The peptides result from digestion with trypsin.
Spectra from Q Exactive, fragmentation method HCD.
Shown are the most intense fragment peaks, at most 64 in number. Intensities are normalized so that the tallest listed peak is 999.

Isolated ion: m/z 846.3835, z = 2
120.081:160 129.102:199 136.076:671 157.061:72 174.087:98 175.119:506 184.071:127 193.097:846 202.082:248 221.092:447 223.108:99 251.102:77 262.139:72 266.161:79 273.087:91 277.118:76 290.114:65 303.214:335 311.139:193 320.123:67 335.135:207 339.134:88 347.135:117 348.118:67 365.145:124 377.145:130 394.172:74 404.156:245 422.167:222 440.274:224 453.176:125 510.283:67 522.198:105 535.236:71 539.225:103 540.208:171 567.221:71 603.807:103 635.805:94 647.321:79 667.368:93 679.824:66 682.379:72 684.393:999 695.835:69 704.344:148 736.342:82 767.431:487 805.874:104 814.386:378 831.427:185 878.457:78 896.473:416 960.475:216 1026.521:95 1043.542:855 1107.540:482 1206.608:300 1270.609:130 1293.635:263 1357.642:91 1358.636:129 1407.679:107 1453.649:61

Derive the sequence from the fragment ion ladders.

Since the precursor at m/z 846.3835 has charge 2+, its neutral mass is 1690.752 Da.

Here is the y series, read from the C-terminus and starting from water plus a proton (19.018):
y1 175.119: +156.101 = R
y2 303.214: +128.095 = K
y3 440.274: +137.060 = H
y5 684.393: +244.119 = a gap that could be F + P, or L/I + M
y6 831.427: +147.034 = M(+15.99)
y7 960.475: +129.048 = E
y8 1107.540: +147.065 = F
y9 1270.609: +163.069 = Y
y10 1357.642: +87.033 = S
The whole peptide (MH+) lies 334.12 above the last y ion, matching a gap, left open

b ladder, starting at 1.007 for a proton, read from the N-terminus:
b2 221.092: +220.085 = a gap that could be G + Y
b3 335.135: +114.043 = N
b4 422.167: +87.032 = S

Together the steps give [gap 220.085]NSYFEM[+15.9949][gap 244.119]HKR, with each open stretch written as its mass.

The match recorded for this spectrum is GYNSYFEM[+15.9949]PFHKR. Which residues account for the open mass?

GY weighs 220.085, for the gap of 220.085.
PF weighs 244.121, for the gap of 244.119.
Its calculated mass is 1690.756 Da, and the precursor gives 1690.752.

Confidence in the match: very high, 99%
Annotated peaks: 120.081 immonium F | 136.076 immonium Y | 174.087 int(NS-CO) | 175.119 y1 | 184.071 int(NS-H2O) | 193.097 a2 | 202.082 int(NS) | 221.092 b2 | 223.108 int(SY-CO) | 251.102 int(SY) | 266.161 int(HK) | 277.118 int(FE) | 303.214 y2 | 311.139 int(YF) | 335.135 b3 | 347.135 int(YNS-H2O) | 365.145 int(YNS) | 394.172 a4 | 404.156 b4-H2O | 422.167 b4 | 440.274 y3 | 510.283 int(PFHK) | 567.221 b5-H2O | 603.807 y9-CH4SO²⁺ | 635.805 y9²⁺ | 667.368 y5-NH3 | 684.393 y5 | 704.344 y11-CH4SO²⁺ | 736.342 y11²⁺ | 767.431 y6-CH4SO | 814.386 prec-CH4SO²⁺ | 831.427 y6 | 896.473 y7-CH4SO | 960.475 y7 | 1043.542 y8-CH4SO | 1107.540 y8 | 1206.608 y9-CH4SO | 1270.609 y9 | 1293.635 y10-CH4SO | 1357.642 y10 | 1358.636 y10 M+1 | 1407.679 y11-CH4SO | 1453.649 b12-CH4SO